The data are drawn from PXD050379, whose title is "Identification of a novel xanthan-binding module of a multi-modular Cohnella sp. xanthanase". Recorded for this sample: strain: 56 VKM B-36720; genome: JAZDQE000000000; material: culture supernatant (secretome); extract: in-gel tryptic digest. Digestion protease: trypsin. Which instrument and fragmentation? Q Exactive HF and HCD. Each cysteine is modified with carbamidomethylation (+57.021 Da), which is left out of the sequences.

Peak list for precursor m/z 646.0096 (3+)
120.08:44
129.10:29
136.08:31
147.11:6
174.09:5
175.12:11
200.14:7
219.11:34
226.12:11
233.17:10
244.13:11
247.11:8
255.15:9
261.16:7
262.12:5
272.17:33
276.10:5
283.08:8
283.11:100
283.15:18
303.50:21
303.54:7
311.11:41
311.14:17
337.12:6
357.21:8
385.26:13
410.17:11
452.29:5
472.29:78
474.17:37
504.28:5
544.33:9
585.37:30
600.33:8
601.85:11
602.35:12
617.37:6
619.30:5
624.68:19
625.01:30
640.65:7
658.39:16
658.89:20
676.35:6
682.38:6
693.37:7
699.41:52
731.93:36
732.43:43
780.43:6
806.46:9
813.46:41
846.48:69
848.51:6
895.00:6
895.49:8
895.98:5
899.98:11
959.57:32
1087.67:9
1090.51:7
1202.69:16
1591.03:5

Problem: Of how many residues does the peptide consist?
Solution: The peptide has 15 residues.

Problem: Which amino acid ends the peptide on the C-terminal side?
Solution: Arginine (R).

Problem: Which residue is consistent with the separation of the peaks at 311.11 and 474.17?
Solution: Difference 163.06, in line with tyrosine (Y) (residue mass 163.06).

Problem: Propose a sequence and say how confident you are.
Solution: M[Oxidation]YYFLDKLFNISLPR - confident

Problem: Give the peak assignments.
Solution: 175.12 = y1 | 272.17 = y2 | 385.26 = y3 | 472.29 = y4 | 585.37 = y5 | 699.41 = y6 | 846.48 = y7 | 959.57 = y8 | 1087.67 = y9 | 544.33 = y9^2 | 1202.69 = y10 | 601.85 = y10^2 | 658.39 = y11^2 | 731.93 = y12^2 | 813.46 = y13^2 | 895.00 = y14^2 | 311.11 = b2 | 474.17 = b3 | 619.30 = b9^2 | 255.15 = y2-NH3 | 682.38 = y6-NH3 | 247.11 = b2-CH4SO | 410.17 = b3-CH4SO | 283.11 = a2 | 233.17 = int(FL-CO) | 244.13 = int(DK) | 261.16 = int(FL) | 262.12 = int(FN) | 283.15 = int(YF-CO) | 311.14 = int(YF) | 357.21 = int(LDK) | 504.28 = int(FLDK) | 120.08 = F immonium | 136.08 = Y immonium | 602.35 = y10^2+i | 658.89 = y11^2+i | 732.43 = y12^2+i | 895.49 = y14^2+i

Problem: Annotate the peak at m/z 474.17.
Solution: Assignment for m/z 474.17: b3, i.e. the first 3 residues (MYY), charge 1+.

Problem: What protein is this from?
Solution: Large ribosomal subunit protein uL5 (rplE, A0ABT6T991, Cohnella hashimotonis), residues 97 to 111.

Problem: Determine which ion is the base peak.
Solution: Assignment for m/z 283.11: a2, i.e. the first 2 residues (MY), charge 1+, minus CO.